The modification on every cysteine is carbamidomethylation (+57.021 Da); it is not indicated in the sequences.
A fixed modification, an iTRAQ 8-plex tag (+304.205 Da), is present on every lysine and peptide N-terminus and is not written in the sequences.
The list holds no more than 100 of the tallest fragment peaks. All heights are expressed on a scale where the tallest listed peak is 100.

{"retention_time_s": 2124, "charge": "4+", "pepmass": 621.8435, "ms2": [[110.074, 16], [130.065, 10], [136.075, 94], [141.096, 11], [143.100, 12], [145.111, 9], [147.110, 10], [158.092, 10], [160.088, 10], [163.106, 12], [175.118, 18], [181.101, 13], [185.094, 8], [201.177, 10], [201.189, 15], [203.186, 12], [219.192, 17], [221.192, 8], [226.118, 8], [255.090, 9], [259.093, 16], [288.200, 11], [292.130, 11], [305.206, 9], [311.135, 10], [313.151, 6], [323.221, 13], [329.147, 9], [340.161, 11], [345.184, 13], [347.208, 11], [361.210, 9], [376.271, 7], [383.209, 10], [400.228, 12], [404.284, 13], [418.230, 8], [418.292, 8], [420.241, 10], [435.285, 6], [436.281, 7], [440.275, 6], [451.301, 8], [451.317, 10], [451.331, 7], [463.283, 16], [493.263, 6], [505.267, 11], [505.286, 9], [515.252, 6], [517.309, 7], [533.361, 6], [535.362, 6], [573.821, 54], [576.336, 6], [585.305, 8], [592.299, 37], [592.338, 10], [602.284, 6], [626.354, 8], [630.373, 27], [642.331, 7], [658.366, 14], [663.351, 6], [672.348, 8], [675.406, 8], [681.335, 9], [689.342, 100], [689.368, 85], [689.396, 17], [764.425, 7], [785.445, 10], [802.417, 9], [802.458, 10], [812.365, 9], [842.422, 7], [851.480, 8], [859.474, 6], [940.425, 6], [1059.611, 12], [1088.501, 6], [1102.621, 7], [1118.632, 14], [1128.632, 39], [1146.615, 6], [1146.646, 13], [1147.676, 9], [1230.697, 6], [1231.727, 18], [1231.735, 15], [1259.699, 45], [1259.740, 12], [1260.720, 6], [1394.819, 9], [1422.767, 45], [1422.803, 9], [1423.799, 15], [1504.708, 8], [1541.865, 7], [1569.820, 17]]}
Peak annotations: y1 +R (175.118) | y5 (505.267) | y6 +S (592.299) | y7 +P (689.368) | y7++ (345.184) | b1 +V (404.284) | b3 +DR (675.406) | b7 (1059.611) | b8 +S (1146.646) | b8++ (573.821) | b9 +I (1259.740) | b9++ (630.373) | b10 +Y (1422.803) | b11++ +F (785.445) | y1-NH3 (158.092) | b8-H2O (1128.632) | a9 (1231.735) | internal-PSGS (329.147) | internal-PSGSVS (515.252) | Y immonium (136.075) | b10 M+1 (1423.799)
Top candidate: VDRPVSTSIYFLLPSGSVSR [99%]
Mods: only the fixed ones; Elemental formula: C105[13C]7H182N29[15N]O33; Precursor mass error: -9.7 ppm; Bond coverage: 11 of 19; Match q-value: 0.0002; Measured neutral mass: 2483.345 Da

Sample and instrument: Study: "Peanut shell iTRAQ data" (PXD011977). Species of origin: Arachis hypogaea. Sample details: run type: fraction series; material: shell; extract: high-pH reversed-phase peptide fraction; itraq channels: mixed treatment conditions. Proteins were subjected to digestion with trypsin. Mass spectrometer used: TripleTOF 5600.